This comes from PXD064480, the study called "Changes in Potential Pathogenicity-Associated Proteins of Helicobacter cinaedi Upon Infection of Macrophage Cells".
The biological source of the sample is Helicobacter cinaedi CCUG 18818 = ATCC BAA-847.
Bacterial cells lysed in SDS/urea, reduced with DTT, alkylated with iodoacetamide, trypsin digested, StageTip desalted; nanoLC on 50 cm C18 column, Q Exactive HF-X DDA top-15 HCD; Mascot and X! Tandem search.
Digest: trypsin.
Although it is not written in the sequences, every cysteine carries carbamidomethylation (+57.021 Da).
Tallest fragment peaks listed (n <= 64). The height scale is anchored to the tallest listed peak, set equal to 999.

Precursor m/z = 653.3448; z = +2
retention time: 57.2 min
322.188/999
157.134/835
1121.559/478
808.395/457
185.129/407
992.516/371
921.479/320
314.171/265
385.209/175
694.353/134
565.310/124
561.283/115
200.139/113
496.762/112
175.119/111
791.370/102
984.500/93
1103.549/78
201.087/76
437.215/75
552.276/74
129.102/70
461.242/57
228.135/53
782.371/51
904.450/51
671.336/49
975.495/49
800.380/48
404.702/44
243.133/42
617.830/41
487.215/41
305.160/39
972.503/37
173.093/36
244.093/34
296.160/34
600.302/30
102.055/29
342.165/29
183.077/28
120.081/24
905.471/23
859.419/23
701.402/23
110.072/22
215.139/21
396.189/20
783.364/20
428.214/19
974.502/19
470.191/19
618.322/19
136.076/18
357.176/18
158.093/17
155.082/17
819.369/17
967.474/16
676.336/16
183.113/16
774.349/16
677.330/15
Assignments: Imm-E at 102.055; Imm-F at 120.081; a2 at 157.134; y1-NH3 at 158.093; internal EA-CO at 173.093; y1 at 175.119; internal EA-H2O at 183.077; b2 at 185.129; internal LN-CO at 200.139; internal EA at 201.087; internal IE-CO at 215.139; internal LN at 228.135; internal IE at 243.133; internal NE at 244.093; b3-H2O at 296.160; y2-NH3 at 305.160; b3 at 314.171; y2 at 322.188; internal LNE at 357.176; b4 at 385.209; y6-NH3++ at 396.189; y6++ at 404.702; internal EALN at 428.214; y3 at 437.215; y7++ at 461.242; internal NEKD at 487.215; y8++ at 496.762; y9-H2O++ at 552.276; y9++ at 561.283; y4 at 565.310; y10++ at 617.830; y5-H2O at 676.336; y5-NH3 at 677.330; y5 at 694.353; y6-NH3 at 791.370; y6 at 808.395; y7-NH3 at 904.450; y7 at 921.479; b9-NH3 at 967.474; y8-H2O at 974.502; y8-NH3 at 975.495; b9 at 984.500; y8 at 992.516; y9-H2O at 1103.549; y9 at 1121.559
Possible peptides: {"AIEALNEKDFR": "99%"}
Molecular formula: C57H92N16O19
Monoisotopic mass: 1304.6725 Da
Share of listed intensity explained: 92%
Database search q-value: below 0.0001
Order taken from the database: none